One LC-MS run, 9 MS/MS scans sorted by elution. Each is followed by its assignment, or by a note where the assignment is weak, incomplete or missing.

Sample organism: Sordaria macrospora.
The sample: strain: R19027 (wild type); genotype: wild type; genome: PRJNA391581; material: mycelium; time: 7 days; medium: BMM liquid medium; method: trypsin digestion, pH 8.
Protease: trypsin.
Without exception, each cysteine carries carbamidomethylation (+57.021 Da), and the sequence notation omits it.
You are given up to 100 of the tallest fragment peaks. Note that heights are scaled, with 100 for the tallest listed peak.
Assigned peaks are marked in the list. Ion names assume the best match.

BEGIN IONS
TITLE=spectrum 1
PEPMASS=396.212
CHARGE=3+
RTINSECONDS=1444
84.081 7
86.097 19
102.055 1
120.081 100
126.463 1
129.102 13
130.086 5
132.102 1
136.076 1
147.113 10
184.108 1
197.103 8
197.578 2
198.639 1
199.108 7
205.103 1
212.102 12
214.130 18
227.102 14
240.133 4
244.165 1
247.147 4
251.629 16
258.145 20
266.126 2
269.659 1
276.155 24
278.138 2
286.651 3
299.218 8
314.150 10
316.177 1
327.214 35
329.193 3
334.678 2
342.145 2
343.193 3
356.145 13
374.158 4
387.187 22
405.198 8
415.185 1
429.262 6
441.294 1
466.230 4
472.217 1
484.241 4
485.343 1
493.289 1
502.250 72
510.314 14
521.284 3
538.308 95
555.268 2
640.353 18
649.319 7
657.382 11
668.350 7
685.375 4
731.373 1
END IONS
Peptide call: no reliable match

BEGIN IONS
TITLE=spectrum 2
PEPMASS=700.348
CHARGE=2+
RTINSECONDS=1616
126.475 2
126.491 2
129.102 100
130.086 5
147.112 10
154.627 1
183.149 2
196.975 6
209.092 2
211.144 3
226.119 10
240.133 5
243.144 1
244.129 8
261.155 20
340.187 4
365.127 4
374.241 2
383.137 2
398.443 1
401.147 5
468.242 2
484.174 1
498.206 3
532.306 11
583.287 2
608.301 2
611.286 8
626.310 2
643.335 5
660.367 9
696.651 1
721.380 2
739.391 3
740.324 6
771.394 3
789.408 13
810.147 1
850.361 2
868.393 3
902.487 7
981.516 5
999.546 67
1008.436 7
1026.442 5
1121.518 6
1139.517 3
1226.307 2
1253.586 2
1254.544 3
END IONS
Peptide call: none found

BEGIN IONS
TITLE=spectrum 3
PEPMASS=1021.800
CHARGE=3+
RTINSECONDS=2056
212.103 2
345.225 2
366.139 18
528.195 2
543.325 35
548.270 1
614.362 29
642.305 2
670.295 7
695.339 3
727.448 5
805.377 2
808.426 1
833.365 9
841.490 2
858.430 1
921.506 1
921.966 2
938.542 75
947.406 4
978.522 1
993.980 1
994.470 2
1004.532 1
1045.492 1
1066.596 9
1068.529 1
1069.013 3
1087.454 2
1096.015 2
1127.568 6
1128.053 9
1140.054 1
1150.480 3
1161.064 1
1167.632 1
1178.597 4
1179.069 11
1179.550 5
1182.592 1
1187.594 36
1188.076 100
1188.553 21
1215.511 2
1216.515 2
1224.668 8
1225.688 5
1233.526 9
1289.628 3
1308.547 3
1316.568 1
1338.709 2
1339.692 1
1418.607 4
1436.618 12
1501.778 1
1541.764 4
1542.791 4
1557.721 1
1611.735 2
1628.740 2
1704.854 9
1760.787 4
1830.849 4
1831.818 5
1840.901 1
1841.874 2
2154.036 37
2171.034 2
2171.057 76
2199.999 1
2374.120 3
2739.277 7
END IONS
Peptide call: unassigned

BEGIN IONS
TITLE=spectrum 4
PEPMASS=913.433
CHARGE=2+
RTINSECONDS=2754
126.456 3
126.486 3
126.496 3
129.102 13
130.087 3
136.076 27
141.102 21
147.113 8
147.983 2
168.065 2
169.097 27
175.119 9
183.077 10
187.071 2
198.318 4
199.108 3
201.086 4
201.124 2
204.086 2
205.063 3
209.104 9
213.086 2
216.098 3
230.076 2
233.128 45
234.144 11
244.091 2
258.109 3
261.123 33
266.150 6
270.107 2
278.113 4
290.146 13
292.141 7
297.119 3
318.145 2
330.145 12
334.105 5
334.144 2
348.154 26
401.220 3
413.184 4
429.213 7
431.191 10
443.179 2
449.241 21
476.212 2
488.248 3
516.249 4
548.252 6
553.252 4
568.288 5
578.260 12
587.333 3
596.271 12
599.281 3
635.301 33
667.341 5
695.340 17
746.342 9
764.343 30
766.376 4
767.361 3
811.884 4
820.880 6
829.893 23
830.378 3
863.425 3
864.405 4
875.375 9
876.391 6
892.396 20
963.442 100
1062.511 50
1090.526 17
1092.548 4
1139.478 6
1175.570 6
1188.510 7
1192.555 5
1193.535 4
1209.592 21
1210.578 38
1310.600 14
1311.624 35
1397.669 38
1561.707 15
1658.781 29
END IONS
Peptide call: no peptide assigned

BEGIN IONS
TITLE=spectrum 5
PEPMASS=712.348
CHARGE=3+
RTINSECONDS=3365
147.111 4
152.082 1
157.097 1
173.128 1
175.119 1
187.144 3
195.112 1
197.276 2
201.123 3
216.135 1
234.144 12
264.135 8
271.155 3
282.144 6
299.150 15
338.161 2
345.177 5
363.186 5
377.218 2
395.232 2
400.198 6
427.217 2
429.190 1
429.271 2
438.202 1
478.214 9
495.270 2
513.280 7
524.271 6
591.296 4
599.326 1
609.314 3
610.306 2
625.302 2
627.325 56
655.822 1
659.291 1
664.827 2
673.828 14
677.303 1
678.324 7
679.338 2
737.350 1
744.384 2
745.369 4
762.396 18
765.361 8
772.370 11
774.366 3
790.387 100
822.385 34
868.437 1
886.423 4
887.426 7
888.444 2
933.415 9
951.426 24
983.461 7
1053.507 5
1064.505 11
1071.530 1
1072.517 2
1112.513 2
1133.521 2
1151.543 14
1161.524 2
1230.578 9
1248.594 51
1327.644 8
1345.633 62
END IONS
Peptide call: unknown

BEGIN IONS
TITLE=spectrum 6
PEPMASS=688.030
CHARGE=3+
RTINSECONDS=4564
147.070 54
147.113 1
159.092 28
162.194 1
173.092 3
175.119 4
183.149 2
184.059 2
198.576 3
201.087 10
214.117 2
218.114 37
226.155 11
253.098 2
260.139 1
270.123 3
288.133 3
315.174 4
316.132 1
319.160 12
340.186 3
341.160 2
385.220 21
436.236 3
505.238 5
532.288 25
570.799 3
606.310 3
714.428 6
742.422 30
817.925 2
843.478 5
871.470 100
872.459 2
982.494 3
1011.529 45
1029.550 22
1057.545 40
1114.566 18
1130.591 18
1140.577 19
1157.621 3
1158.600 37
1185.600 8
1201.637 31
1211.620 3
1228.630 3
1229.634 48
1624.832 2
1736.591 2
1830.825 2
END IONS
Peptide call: unidentified

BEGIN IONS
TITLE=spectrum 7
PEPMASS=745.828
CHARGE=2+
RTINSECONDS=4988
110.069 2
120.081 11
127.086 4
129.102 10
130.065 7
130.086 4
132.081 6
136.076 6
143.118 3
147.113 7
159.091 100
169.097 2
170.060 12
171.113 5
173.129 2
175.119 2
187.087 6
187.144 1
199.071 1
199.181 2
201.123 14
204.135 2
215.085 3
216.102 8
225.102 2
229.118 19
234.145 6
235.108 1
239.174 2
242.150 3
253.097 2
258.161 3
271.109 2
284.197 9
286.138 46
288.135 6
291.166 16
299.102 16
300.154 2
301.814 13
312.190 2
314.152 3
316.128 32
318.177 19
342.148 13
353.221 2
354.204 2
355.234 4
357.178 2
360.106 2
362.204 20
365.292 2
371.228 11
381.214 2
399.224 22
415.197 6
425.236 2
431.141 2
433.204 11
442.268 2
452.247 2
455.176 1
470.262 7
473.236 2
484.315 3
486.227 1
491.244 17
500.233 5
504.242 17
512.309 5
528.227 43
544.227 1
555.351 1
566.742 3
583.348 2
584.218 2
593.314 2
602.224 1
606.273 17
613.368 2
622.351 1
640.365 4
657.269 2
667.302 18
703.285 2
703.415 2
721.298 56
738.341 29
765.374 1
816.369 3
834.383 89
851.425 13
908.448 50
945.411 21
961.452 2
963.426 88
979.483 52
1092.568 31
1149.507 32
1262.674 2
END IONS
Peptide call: no reliable match

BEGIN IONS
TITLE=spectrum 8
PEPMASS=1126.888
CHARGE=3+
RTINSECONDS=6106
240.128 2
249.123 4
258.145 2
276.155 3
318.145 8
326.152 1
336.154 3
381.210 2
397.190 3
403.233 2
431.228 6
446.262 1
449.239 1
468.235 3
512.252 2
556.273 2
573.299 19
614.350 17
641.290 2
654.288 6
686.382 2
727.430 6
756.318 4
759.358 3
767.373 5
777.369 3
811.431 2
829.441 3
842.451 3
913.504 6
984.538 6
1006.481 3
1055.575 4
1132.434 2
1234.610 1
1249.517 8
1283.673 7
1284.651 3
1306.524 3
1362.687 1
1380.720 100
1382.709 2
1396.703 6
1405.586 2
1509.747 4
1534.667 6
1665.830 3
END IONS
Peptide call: no peptide assigned

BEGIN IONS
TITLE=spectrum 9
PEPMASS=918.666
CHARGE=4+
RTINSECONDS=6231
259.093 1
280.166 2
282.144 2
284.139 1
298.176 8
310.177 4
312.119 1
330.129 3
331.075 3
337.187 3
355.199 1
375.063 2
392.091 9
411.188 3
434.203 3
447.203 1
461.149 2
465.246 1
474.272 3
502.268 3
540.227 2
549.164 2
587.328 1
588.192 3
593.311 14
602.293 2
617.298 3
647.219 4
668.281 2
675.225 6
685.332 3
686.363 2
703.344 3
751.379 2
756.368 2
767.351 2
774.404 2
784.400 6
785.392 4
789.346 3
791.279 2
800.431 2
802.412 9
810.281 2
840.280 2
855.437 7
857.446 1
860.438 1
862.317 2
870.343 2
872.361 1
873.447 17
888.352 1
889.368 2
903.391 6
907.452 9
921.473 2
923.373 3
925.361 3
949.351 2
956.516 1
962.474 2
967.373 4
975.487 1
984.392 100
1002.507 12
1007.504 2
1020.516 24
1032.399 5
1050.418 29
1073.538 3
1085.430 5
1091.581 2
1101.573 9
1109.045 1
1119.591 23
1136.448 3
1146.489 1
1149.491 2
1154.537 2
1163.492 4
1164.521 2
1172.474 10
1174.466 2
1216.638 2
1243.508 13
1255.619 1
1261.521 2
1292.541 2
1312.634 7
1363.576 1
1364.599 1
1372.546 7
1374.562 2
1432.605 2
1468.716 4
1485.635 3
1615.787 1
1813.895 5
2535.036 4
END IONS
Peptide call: unidentified